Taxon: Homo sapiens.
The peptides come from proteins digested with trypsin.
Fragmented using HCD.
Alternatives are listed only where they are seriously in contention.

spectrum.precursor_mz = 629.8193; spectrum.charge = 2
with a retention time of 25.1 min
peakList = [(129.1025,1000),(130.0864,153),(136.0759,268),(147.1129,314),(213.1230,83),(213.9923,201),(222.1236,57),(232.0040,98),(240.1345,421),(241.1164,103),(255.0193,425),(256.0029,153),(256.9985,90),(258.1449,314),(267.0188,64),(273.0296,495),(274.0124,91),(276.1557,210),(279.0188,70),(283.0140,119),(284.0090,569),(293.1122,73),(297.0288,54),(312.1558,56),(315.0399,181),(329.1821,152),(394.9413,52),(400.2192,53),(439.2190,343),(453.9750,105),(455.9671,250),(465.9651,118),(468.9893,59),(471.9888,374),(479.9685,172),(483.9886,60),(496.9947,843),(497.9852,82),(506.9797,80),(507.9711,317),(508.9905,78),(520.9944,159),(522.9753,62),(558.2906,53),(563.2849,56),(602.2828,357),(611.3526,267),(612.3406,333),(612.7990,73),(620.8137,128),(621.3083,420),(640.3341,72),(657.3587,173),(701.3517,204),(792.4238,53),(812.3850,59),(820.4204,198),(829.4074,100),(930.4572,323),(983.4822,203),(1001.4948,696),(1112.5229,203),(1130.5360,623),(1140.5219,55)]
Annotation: y1 +K (147.1129) | y2 +E (276.1557) | y3 +Y (439.2190) | y4 +Y (602.2828) | y5 +V (701.3517) | y6 +Q (829.4074) | y7 +T (930.4572) | y8 +A (1001.4948) | y9 +E (1130.5360) | b2 +KE (258.1449) | b3 +A (329.1821) | b5 +TQ (558.2906) | b6 +V (657.3587) | b7 +Y (820.4204) | b8 +Y (983.4822) | b9 +E (1112.5229) | y1-H2O (129.1025) | y1-NH3 (130.0864) | y6-NH3 (812.3850) | b2-H2O (240.1345) | b2-NH3 (241.1164) | b3-NH3 (312.1558) | b6-NH3 (640.3341) | a7 (792.4238) | precursor-H2O++ (620.8137) | precursor-NH3++ (621.3083) | int YE (293.1122) | int ATQV (400.2192) | imm Y (136.0759)
Shortlist:
#1 KEATQVYYEK (99%)
Theoretical neutral mass: 1257.6241 Da
Mass error: -0.1 ppm
Intensity explained: 54%
Bonds covered: 9 of 9
Protein match: Ceramide kinase-like protein (CERKL, Q49MI3)
Position in protein: 180-189
Protein's organism: Homo sapiens
Residues whose order the peaks leave open: none